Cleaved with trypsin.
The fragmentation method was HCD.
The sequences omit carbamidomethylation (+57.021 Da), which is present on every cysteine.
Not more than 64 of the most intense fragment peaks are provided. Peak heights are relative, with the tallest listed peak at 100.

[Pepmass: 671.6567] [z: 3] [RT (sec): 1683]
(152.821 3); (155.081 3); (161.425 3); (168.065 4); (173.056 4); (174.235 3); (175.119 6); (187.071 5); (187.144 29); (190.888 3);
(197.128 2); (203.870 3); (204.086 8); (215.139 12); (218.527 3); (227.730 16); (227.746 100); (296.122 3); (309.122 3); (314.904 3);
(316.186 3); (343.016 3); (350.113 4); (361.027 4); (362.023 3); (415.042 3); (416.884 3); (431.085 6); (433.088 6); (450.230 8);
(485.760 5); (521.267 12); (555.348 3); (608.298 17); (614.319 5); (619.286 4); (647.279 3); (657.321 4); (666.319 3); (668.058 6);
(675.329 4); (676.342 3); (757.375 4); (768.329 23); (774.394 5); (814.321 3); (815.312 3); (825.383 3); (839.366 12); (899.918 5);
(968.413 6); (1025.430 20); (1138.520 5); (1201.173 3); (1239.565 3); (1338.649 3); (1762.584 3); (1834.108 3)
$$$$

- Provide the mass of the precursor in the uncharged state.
  2011.948 Da [(m/z − 1.00728) × 3].

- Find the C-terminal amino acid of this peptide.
  That is arginine (R).

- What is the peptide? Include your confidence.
  TLTSSGQVTLGEACSASTSR
Estimated confidence: very high, 99%

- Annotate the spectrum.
  175.119	y1+ +R
450.230	y4+ +STS
521.267	y5+ +A
608.298	y6+ +S
768.329	y7+ +C
839.366	y8+ +A
968.413	y9+ +E
1025.430	y10+ +G
1138.520	y11+ +L
1239.565	y12+ +T
899.918	y18++
215.139	b2+ +TL
316.186	b3+ +T
675.329	b7+
774.394	b8+ +V
197.128	b2-H2O+
657.321	b7-H2O+
757.375	b8-NH3+
187.144	a2+
187.071	int GE

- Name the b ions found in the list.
  b2, b3, b7 and b8.

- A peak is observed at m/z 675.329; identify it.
  The ion b7+ gives the peak at m/z 675.329; it corresponds to the first 7 residues (TLTSSGQ), charge 1+.

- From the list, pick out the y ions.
  y1, y4, y5, y6, y7, y8, y9, y10, y11, y12 and y18.

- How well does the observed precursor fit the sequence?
  m/z calculated: 671.6566. Resulting error: +0.1 ppm.